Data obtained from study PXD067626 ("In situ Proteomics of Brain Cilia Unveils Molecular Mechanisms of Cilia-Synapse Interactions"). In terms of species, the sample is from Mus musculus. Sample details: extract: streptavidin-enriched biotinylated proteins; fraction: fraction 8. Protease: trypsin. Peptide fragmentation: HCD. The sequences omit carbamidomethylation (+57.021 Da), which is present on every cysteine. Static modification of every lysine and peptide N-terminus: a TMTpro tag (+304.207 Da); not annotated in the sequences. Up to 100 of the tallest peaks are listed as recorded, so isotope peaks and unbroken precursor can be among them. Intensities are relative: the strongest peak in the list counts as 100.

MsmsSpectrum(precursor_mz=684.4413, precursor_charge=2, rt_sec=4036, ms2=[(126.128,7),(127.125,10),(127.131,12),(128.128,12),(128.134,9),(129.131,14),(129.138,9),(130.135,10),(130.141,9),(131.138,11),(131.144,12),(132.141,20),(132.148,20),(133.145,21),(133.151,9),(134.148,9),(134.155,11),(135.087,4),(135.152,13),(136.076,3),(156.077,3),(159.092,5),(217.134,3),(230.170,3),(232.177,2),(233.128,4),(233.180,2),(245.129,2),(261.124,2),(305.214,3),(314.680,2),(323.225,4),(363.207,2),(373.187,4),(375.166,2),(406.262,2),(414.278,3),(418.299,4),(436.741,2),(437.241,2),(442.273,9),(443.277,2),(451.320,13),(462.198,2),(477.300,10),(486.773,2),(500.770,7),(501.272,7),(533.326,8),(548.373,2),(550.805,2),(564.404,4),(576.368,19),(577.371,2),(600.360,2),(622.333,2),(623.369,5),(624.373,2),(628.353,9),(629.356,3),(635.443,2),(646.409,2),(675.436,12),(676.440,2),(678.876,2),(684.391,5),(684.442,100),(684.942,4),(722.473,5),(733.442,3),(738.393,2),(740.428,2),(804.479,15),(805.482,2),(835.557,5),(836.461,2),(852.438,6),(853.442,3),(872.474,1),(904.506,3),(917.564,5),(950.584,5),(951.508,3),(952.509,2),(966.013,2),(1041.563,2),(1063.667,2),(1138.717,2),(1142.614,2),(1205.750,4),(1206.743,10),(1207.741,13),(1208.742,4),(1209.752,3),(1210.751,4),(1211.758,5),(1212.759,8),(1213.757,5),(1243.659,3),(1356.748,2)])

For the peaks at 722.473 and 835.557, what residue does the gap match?
Between the peaks lies a gap of 113.084, matching leucine or isoleucine (L/I), for which the residue mass is 113.084.

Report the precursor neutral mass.
1366.868 Da, where the mass equals 2 times (m/z − 1.00728).

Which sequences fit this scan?
LDISAIK, 0.90

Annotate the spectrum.
reporter 126.128
reporter 127.125
reporter 127.131
reporter 128.128
reporter 128.134
reporter 129.131
reporter 129.138
reporter 130.135
reporter 130.141
reporter 131.138
reporter 131.144
reporter 132.141
reporter 132.148
reporter 133.145
reporter 133.151
reporter 134.148
reporter 134.155
reporter 135.152
whole tag 305.214
b_1 418.299
y_1 451.320
b_2 533.326
y_2 564.404
y_3 635.443
b_3 646.409
precursor-H2O++ 675.436
precursor++ 684.442
precursor++ isotope 684.942
y_4 722.473
b_4 733.442
b_5 804.479
b_5 isotope 805.482
y_5 835.557
b_6 917.564
y_6 950.584

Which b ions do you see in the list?
b1, b2, b3, b4, b5 and b6.

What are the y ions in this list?
y1, y2, y3, y4, y5 and y6.